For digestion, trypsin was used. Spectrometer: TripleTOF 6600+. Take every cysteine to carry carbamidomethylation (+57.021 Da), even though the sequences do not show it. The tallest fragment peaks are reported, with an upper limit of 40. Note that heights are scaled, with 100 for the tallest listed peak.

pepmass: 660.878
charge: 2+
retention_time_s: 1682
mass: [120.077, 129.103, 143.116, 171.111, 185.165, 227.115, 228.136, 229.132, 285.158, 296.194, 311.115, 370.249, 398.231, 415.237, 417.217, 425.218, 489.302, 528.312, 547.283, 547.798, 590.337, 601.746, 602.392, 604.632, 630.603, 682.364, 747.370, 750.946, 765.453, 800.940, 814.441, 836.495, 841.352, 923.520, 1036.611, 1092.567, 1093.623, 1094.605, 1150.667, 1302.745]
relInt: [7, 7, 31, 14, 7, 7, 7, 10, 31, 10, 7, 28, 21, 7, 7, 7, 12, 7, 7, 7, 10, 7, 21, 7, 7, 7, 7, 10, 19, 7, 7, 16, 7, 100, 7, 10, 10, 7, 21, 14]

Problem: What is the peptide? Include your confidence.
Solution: GIGGLSAYILQTK, very high

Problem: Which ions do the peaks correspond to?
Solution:
  129.103 y(1)-H2O
  143.116 a(2)
  171.111 b(2)
  228.136 b(3)
  285.158 b(4)
  489.302 y(4)
  602.392 y(5)
  765.453 y(6)
  814.441 b(9)-H2O
  836.495 y(7)
  923.520 y(8)
  1036.611 y(9)
  1093.623 y(10)
  1150.667 y(11)

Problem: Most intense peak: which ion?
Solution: At m/z 923.520 the ion is y(8), which denotes the last 8 residues (SAYILQTK), charge 1+.

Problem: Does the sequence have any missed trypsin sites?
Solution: No missed sites.